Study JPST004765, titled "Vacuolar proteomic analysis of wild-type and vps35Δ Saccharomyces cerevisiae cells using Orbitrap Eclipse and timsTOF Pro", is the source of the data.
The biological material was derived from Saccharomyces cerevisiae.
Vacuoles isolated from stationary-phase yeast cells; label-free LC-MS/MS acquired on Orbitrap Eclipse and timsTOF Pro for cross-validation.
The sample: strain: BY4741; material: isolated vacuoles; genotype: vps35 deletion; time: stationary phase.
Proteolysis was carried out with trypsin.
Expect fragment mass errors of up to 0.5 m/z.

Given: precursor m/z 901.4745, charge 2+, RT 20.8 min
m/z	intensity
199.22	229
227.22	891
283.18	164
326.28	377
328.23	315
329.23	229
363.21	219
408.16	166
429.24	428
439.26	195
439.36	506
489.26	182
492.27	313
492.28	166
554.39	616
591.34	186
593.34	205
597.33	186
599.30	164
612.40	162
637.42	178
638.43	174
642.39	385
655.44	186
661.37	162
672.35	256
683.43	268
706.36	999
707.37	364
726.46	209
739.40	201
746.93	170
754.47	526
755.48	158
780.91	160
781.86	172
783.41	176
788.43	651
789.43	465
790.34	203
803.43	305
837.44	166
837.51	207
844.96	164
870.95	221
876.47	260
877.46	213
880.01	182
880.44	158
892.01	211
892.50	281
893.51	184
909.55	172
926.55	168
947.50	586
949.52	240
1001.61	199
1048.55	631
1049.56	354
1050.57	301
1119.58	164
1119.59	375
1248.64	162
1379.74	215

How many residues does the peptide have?
Its length is 17 residues.

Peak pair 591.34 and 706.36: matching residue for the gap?
Spacing 115.02 -> aspartate (D), residue mass 115.03.

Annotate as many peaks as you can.
y3 +TDK	363.21
y4 +E	492.27
y5 +V	591.34
y6 +D	706.36
y8 +AV	876.47
y9 +A	947.50
y10 +T	1048.55
y11 +A	1119.59
y12 +E	1248.64
y16++	844.96
b2 +IL	227.22
b3 +V	326.28
b4 +L	439.36
b5 +D	554.39
b6 +E	683.43
b7 +A	754.47
b9 +TA	926.55
b8-H2O	837.51
a2	199.22
a6	655.44
a7	726.46
y15++ or y7-NH3	788.43
parent-H2O++	892.50
y6 isotope	707.37
b7 isotope	755.48
y10 isotope	1049.56

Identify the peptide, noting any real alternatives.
{"ILVLDEATAAVDVETDK": "confident, 99%"}

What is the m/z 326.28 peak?
m/z 326.28, ion b3, the first 3 residues (ILV), charge 1+.

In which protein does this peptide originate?
Metal resistance protein YCF1 (YCF1, P39109), residues 1430 to 1446.

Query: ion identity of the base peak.
Peak at m/z 706.36, assigned y6: the last 6 residues (DVETDK), charge 1+.